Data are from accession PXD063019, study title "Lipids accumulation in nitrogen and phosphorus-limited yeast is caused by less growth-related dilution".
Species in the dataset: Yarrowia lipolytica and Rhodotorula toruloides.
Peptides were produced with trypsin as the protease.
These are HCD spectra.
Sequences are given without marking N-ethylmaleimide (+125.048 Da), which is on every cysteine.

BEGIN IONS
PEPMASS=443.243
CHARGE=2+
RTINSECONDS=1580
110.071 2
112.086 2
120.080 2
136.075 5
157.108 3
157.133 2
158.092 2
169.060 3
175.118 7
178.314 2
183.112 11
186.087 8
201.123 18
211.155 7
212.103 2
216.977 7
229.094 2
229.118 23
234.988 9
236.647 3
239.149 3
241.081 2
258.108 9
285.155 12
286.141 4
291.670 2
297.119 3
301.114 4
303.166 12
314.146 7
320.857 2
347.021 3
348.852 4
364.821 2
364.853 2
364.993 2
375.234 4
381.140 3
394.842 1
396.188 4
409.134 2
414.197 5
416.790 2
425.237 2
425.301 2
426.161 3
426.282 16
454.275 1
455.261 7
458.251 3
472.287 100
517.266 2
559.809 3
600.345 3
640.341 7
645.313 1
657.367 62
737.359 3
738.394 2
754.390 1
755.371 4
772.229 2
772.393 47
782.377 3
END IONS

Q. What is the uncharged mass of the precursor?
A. 884.471 Da, calculated as (m/z − 1.00728) × 2.

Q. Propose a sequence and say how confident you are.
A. LDGQPSIR
Assignment confidence: 99%

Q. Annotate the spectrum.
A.
175.118 y1
375.234 y3
472.287 y4
236.647 y4^2+
600.345 y5
657.367 y6
772.393 y7
229.118 b2
286.141 b3
414.197 b4
157.108 y1-H2O
158.092 y1-NH3
454.275 y4-H2O
455.261 y4-NH3
291.670 y5-H2O^2+
640.341 y6-NH3
754.390 y7-H2O
755.371 y7-NH3
396.188 b4-H2O
201.123 a2
186.087 int. GQ
301.114 int. DGQ
112.086 imm(R-NH3)